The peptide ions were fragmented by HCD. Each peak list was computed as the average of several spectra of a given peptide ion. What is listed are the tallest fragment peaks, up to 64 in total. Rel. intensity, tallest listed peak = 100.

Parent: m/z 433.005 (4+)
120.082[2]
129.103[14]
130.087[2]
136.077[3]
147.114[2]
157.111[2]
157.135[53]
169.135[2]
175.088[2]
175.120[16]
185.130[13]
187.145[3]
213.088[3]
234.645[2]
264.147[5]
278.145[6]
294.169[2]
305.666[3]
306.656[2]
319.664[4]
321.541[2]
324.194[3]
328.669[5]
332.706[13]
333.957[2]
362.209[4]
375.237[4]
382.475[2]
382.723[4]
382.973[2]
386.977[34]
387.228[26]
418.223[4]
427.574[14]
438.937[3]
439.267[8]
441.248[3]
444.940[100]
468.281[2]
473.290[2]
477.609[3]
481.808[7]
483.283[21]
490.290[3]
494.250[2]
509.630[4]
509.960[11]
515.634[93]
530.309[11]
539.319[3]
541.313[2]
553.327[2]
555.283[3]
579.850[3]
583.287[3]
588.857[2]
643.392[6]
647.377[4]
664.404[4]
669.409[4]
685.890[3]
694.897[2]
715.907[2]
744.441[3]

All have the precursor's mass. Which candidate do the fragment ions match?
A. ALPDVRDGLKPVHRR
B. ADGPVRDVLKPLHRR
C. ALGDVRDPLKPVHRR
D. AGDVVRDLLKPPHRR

A, i.e. ALPDVRDGLKPVHRR. For the b and y ions, the match counts are 13 for A, 4 for B, 9 for C and 4 for D.

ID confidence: very strong, 99%
Peak identities: 157.111 = y1-H2O, 157.135 = a2, 175.120 = y1, 185.130 = b2, 213.088 = internal PD, 234.645 = y3²⁺, 294.169 = internal HR, 321.541 = y8³⁺, 324.194 = y5-NH3²⁺, 332.706 = y5²⁺, 386.977 = y13⁴⁺, 387.228 = y13⁴⁺ isotope, 444.940 = y11³⁺, 468.281 = y3, 473.290 = y8-NH3²⁺, 481.808 = y8²⁺, 483.283 = y12³⁺, 490.290 = internal PVHR, 515.634 = y13³⁺, 539.319 = y9²⁺, 553.327 = y14³⁺, 583.287 = internal PDVRD, 647.377 = y5-NH3, 664.404 = y5, 715.907 = y12-NH3²⁺